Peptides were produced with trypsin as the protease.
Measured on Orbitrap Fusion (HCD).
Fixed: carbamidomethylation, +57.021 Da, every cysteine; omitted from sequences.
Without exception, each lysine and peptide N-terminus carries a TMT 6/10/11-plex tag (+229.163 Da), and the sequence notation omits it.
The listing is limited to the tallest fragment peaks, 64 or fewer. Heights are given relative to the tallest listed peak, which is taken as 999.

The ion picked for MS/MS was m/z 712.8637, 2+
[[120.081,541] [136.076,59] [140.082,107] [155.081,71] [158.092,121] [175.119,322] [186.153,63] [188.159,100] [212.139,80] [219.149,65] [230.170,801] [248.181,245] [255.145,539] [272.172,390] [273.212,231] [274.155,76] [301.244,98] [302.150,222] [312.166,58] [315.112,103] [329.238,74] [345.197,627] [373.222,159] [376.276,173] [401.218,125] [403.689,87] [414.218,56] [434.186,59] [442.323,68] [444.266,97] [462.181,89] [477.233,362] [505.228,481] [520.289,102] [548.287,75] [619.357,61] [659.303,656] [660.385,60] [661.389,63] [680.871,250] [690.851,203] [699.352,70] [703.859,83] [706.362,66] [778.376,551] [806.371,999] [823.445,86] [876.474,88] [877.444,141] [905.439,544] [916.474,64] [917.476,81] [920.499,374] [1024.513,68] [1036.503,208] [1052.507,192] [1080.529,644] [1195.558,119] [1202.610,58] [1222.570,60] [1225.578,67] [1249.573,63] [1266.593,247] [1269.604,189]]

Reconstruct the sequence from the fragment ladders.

Neutral mass 1423.713 Da (precursor m/z 712.8637, 2+).

Beginning at water plus a proton (19.018), read the y ions from the C-terminus:
y1 175.119: +156.101 = R
y2 272.172: +97.053 = P
y3 373.222: +101.050 = T
y4 520.289: +147.067 = F
y5 619.357: +99.068 = V
y7 823.445: +204.088 = tentatively F + G, order unknown
y8 920.499: +97.054 = P
y9 1080.529: +160.030 = C(+57.02)
From the final y ion to the full peptide (MH+): 344.19 = D with the terminal +229.16

We read the b series from the N-terminus, starting from a proton (1.007):
b1 345.197: +344.190 = D with the terminal +229.16
b2 505.228: +160.031 = C(+57.02)
b4 659.303: +154.075 = tentatively G + P, order unknown
b5 806.371: +147.068 = F
b6 905.439: +99.068 = V
b7 1052.507: +147.068 = F
From the final b ion to the full peptide (MH+, water subtracted): 354.20 = a gap that this step does not resolve

Joining the ladders at b 659.303 and y 823.445: 57.02 = G

The matching peptide is DCPGFVFTPR; 1423.712 Da is its calculated mass.

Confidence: confident, 99%
Annotation: y1 175.119 | y2 272.172 | y3 373.222 | y4 520.289 | y5 619.357 | y7 823.445 | y8 920.499 | y9 1080.529 | b1 345.197 | b2 505.228 | b4 659.303 | b5 806.371 | b6 905.439 | b7 1052.507 | y1-NH3 158.092 | y2-NH3 255.145 | a2 477.233 | a5 778.376 | a6 877.444 | a7 1024.513 | parent-H2O(2+) 703.859 | internal-PG 155.081 | internal-PGF 302.150 | internal-CPG 315.112 | internal-PGFV 401.218 | internal-CPGF 462.181 | internal-PGFVF 548.287 | F immonium 120.081 | tag ion 230.170